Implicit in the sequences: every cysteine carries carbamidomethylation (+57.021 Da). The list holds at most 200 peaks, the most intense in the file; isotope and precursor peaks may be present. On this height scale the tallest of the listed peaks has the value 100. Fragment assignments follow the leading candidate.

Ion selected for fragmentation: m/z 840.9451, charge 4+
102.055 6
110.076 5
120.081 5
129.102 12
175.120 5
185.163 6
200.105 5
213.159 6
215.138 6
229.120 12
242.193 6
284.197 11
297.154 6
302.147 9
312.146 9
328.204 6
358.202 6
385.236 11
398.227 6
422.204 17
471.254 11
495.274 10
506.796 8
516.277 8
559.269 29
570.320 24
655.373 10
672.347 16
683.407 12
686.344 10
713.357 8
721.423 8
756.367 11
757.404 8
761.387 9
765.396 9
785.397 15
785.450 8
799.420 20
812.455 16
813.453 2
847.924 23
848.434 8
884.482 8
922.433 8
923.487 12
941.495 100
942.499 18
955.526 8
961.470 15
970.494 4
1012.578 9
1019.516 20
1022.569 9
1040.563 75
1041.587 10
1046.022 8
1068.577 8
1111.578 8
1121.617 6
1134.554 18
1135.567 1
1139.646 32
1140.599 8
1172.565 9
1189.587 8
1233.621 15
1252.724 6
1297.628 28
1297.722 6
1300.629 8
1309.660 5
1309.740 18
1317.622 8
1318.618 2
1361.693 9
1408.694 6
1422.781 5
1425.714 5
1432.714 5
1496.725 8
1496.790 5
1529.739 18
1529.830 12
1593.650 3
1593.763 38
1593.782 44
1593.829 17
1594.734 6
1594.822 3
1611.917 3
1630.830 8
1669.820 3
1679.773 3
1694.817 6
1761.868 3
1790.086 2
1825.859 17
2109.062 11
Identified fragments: y4 at 422.204, y5 +H at 559.269, y6 +L at 672.347, y7 +L at 785.450, y9 +SF at 1019.516, y10 +D at 1134.554, y11 +Y at 1297.628, y12 +Q at 1425.714, y12^2+ at 713.357, y13 +A at 1496.725, y14 +P at 1593.782, y15 +T at 1694.817, y15^2+ at 847.924, y16 +M at 1825.859, y19 +GLL at 2109.062, y20^2+ +L at 1111.578, b6 at 570.320, b7 +L at 683.407, b8 +E at 812.455, b9 +E at 941.495, b9^2+ at 471.254, b10 +V at 1040.563, b11 +V at 1139.646, b12 +L at 1252.724, b13 +G at 1309.740, b13^2+ at 655.373, y1-H2O at 129.102, y12-CH4SO at 1361.693, y15-CH4SO at 1630.830, y16-CH4SO at 1761.868, y17-NH3^2+ at 961.470, y19-H2O^2+ at 1046.022, b9-H2O at 923.487, b10-H2O at 1022.569, b11-H2O at 1121.617, int(VL-CO) at 185.163, int(AQ) at 200.105, int(VL) at 213.159, int(EV) at 229.120, int(LGL) at 284.197, int(PAQ) at 297.154, E immonium at 102.055, F immonium at 120.081, b8 isotope at 813.453, b9 isotope at 942.499, y10 isotope at 1135.567
Rank 1: AALKGELEEVVLGLLMTPAQYDSFLLHGAM[Oxidation]K (very high)
Formula: C152H246N36O45S2
Calculated monoisotopic mass: 3359.7509 Da
Matched intensity: 62%
Bond coverage: 20 of 30
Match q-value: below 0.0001
Protein: Annexin (LOC109083873, A0A8C2IZC4)
Location: 103-133
Protein's organism: Cyprinus carpio

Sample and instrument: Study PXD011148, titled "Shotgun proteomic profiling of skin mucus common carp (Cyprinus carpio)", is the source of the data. This one is from Cyprinus carpio. The proteins were cleaved with trypsin. The mass spectrometer used for acquisition was TripleTOF 5600.